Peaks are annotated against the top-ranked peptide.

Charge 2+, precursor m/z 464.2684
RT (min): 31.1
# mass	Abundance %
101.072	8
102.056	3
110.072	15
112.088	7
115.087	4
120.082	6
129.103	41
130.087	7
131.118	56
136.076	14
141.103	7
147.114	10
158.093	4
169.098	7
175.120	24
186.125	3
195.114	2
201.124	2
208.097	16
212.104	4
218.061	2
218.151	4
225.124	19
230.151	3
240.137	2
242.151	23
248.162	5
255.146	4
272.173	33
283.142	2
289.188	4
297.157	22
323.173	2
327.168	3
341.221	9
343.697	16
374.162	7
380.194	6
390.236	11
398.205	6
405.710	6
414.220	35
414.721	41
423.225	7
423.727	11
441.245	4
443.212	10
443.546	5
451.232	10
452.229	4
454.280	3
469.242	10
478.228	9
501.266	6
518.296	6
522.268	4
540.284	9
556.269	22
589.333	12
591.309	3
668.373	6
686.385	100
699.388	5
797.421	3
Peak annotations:
- y1 +K, 147.114
- y2 +A, 218.151
- y3 +A, 289.188
- y4 +T, 390.236
- y5 +Q, 518.296
- y6 +A, 589.333
- y7 +P, 686.385
- y7++, 343.697
- b2 +LQ, 242.151
- y1-H2O, 129.103
- y1-NH3, 130.087
- y2-NH3, 201.124
- y5-NH3, 501.266
- y7-H2O, 668.373
- y8-NH3, 797.421
- b2-NH3, 225.124
- int. QPA, 297.157
- int. PAQT, 398.205
- int. PAQTA, 469.242
- int. PAQTAA, 540.284
- Imm-Q, 101.072
Peptide call: LQPAQTAAK
Conf.: 99%
Calculated monoisotopic mass: 926.5185 Da; Matched intensity: 43%; Bonds covered: 7 of 8; Stretches of unproven order: L1-Q2

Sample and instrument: organism=Homo sapiens. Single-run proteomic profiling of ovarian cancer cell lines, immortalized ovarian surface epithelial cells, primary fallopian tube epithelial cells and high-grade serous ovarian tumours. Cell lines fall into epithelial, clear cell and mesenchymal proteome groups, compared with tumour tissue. Proteins were proteolysed with trypsin. The method of fragmentation was HCD.